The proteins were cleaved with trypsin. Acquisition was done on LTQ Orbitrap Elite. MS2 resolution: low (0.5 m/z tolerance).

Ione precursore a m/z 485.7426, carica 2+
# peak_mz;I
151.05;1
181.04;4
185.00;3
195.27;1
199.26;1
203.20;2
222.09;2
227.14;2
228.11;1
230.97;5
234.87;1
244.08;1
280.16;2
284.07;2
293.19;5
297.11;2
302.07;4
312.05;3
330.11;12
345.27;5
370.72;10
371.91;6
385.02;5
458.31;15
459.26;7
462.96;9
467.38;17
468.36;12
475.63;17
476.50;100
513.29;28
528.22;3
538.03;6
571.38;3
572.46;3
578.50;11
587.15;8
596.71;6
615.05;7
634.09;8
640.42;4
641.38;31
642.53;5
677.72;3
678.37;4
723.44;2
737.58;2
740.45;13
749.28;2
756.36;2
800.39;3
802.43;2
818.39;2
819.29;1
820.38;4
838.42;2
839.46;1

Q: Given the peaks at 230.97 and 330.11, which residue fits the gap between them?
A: Between the peaks lies a gap of 99.14, matching valine (V), for which the residue mass is 99.07.

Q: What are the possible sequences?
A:
#1 DDVQGYAAK(+4.03)	confident, 99%

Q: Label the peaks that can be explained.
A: y2 +AK(+4.03) (222.09), y3 +A (293.19), y5 +GY (513.29), y6 +Q (641.38), y7 +V (740.45), y7^2 (370.72), b2 +DD (230.97), b3 +V (330.11), b4 +Q (458.31), b6 +GY (678.37), b7 +A (749.28), b8 +A (820.38), b3-18 (312.05), a3 (302.07), prec-18^2 (476.50), y6+i (642.53)